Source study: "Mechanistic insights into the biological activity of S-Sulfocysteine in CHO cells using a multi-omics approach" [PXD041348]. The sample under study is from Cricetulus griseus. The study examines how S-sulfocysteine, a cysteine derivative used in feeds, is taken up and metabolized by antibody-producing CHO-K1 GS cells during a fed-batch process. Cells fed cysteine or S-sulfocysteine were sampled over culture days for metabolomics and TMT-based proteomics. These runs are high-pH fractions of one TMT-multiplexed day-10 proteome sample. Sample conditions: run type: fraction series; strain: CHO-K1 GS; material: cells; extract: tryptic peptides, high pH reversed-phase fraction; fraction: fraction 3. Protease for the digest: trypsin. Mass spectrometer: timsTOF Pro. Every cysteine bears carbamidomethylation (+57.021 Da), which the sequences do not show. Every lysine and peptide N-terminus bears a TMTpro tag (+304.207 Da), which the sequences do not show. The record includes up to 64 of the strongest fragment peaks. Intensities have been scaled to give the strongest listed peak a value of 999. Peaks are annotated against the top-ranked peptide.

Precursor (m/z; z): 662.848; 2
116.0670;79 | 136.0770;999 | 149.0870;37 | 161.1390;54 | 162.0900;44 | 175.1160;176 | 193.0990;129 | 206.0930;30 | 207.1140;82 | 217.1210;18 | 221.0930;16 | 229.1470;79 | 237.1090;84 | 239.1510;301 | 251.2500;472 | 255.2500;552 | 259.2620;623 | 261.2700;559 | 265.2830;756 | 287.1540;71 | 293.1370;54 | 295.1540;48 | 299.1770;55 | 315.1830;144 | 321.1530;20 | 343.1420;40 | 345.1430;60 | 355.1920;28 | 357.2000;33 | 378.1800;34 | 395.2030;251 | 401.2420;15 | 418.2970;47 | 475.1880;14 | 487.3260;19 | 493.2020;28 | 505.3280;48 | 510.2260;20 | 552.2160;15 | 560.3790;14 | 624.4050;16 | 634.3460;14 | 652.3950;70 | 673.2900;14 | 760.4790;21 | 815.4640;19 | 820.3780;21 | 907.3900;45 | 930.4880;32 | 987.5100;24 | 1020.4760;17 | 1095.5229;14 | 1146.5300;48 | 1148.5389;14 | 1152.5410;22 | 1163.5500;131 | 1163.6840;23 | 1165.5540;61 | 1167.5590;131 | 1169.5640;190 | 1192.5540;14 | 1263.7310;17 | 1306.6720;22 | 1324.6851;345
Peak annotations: y1+ +R = 175.1160, y3+ +GY = 395.2030, y4+ +D = 510.2260, y5+ +Y = 673.2900, y7+ +SF = 907.3900, b1+ +L = 418.2970, b2+ +S = 505.3280, b3+ +F = 652.3950, b4+ +Y = 815.4640, b5+ +D = 930.4880, b6+ +G = 987.5100, y2-NH3+ = 321.1530, y3-NH3+ = 378.1800, y4-NH3+ = 493.2020, b2-H2O+ = 487.3260, a3+ = 624.4050, prec+ = 1324.6851, imm. Y = 136.0770
Sequences that fit: {"LSFYDGYR": 0.95}
Theoretical neutral mass: 1323.6784 Da
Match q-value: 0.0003